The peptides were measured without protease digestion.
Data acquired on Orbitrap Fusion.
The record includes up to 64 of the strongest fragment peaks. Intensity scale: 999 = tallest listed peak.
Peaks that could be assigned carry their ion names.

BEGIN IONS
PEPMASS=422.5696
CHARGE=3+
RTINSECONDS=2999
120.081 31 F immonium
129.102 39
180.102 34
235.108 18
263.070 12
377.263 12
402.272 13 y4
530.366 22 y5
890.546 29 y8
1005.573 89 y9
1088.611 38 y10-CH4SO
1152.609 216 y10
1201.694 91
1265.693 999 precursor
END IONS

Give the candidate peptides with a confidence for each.
IM(+15.99)DFNVKKLAA
Probability: 99%

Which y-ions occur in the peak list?
y4, y5, y8, y9 and y10.

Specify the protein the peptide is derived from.
Endophilin-B1 (SH3GLB1, Q9Y371), residues 3 to 13.

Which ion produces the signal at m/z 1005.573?
The peak at m/z 1005.573 comes from y9, that is, the last 9 residues (DFNVKKLAA), charge 1+.